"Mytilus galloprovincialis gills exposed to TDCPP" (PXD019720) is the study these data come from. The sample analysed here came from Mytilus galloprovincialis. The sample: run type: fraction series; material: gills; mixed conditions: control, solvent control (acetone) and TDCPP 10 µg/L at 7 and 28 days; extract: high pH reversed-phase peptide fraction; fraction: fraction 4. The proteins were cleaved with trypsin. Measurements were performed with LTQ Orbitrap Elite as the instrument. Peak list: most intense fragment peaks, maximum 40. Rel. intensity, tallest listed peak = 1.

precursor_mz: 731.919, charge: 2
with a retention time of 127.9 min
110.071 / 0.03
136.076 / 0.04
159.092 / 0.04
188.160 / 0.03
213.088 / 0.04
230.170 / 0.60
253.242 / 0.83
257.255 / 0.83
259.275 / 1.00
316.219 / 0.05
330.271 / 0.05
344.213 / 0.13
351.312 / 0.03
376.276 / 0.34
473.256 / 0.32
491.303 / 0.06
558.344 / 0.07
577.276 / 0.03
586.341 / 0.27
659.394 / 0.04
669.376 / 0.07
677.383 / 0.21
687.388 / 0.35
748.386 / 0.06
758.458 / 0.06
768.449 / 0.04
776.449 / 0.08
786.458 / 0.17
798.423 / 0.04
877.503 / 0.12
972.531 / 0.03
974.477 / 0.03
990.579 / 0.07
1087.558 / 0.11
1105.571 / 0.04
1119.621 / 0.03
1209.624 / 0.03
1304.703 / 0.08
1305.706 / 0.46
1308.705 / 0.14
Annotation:
159.092  W immonium
230.170  cleaved tag
316.219  a1
344.213  b1
376.276  y1
473.256  b2
491.303  y2
558.344  a3
586.341  b3
659.394  a4
669.376  b4-H2O
677.383  y3
687.388  b4
758.458  a5
768.449  b5-H2O
776.449  y4
786.458  b5
877.503  y5
972.531  b6
990.579  y6
1087.558  b7
1119.621  y7
Leading candidate: [TMT6plex]-NELTVWDK[TMT6plex]
Probability correct: 99%
Other candidates: none close
Bond coverage: 7 of 7
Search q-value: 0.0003
Measured neutral mass: 1461.823 Da